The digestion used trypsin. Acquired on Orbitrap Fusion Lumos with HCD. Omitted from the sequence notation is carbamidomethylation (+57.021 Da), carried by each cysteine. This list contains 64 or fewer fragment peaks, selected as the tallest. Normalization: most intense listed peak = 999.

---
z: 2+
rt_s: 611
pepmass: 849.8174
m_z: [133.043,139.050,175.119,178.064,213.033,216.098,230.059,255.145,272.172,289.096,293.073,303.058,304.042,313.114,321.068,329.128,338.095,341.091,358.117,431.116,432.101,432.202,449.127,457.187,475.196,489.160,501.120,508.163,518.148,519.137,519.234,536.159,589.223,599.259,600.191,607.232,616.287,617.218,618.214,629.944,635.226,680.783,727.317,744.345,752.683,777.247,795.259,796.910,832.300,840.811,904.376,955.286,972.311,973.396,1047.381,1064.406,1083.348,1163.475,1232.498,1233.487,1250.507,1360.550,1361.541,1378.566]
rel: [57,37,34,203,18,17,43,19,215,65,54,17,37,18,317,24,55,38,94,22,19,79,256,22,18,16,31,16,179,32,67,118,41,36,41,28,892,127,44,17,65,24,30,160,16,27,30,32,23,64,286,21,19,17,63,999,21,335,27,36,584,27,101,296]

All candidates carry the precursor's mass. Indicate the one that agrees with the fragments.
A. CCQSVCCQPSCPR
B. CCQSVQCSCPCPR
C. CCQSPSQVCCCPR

Option A, CCQSVCCQPSCPR. b and y ion matches: 18 for A, 11 for B and 9 for C.

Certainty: very high, 99%
Fragment matches: 133.04 = a1+ | 175.12 = y1+ | 216.10 = int. QS | 255.15 = y2-NH3+ | 272.17 = y2+ | 289.10 = int. CQ | 293.07 = a2+ | 303.06 = b2-H2O+ | 321.07 = b2+ | 431.12 = b3-H2O+ | 432.10 = b3-NH3+ | 432.20 = y3+ | 449.13 = b3+ | 475.20 = int. CQSV | 508.16 = a4+ | 518.15 = b4-H2O+ | 519.14 = b4-NH3+ | 519.23 = y4+ | 536.16 = b4+ | 599.26 = y5-NH3+ | 607.23 = a5+ | 616.29 = y5+ | 617.22 = b5-H2O+ | 635.23 = b5+ | 680.78 = y11-H2O++ | 727.32 = y6-NH3+ | 744.35 = y6+ | 777.25 = b6-H2O+ | 795.26 = b6+ | 840.81 = p-H2O++ | 904.38 = y7+ | 955.29 = b7+ | 1047.38 = y8-NH3+ | 1064.41 = y8+ | 1083.35 = b8+ | 1163.48 = y9+ | 1232.50 = y10-H2O+ | 1233.49 = y10-NH3+ | 1250.51 = y10+ | 1360.55 = y11-H2O+ | 1361.54 = y11-NH3+ | 1378.57 = y11+